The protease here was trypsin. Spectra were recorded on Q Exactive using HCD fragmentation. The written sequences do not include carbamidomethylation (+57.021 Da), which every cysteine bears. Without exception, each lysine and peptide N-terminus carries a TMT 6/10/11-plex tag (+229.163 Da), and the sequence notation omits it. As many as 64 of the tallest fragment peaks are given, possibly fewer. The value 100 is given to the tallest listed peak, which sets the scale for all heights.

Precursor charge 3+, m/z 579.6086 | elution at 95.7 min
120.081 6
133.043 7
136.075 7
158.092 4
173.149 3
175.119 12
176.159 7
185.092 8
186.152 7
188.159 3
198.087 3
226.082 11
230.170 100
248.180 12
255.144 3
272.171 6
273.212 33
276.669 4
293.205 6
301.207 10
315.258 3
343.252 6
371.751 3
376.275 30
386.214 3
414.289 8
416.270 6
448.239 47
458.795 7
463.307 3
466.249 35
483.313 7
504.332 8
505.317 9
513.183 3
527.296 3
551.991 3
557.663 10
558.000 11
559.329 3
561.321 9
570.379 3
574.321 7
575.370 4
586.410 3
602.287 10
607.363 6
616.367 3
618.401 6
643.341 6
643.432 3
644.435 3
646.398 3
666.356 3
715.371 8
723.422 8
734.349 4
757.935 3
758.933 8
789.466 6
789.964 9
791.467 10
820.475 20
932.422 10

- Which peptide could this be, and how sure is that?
    ALCCAGCLSENPR (very strong, 99%)

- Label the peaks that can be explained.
  230.170 = cleaved tag | 273.212 = a1 | 175.119 = y1 | 932.422 = y8 | 602.287 = y5 | 301.207 = b1 | 414.289 = b2 | 715.371 = y6 | 574.321 = b3 | 133.043 = immonium C(cam) | 272.171 = y2 | 158.092 = y1-NH3 | 734.349 = b4 | 255.144 = y2-NH3 | 386.214 = y3

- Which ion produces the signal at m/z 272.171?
  The peak at m/z 272.171 is y2: the last 2 residues (PR), charge 1+.